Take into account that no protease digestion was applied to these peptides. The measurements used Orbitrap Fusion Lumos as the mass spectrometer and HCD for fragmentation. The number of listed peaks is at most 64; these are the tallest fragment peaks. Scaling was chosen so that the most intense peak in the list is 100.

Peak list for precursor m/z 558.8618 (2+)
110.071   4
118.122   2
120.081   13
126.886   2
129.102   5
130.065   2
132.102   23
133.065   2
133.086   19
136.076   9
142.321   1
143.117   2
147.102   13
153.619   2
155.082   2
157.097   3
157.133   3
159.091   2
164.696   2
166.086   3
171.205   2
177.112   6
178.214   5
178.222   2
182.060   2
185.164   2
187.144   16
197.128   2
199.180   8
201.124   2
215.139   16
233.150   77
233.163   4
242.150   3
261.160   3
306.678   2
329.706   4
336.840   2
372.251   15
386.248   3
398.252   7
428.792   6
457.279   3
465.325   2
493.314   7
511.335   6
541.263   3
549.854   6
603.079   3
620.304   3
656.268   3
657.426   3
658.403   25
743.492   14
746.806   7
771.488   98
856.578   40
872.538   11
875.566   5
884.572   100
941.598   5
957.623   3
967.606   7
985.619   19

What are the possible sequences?
IQRIFLITL - 99%

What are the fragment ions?
120.081	imm F
132.102	y1
215.139	y2-H2O
233.150	y2
233.163	int. IF-CO
242.150	b2
261.160	int. IF
329.706	b5++
386.248	b6++
398.252	b3
493.314	b8++
511.335	b4
549.854	parent-H2O++
658.403	b5
743.492	a6
771.488	b6
856.578	a7
875.566	y7
884.572	b7
957.623	a8
967.606	b8-H2O
985.619	b8

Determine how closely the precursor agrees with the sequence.
Calculation gives m/z 558.8606, hence an error of +2.1 ppm.

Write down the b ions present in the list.
b2, b3, b4, b5, b6, b7 and b8.

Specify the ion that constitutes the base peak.
m/z 884.572 is identified as b7, representing the first 7 residues (IQRIFLI), charge 1+.

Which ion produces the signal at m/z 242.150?
The signal at m/z 242.150 is annotated b2: the first 2 residues (IQ), charge 1+.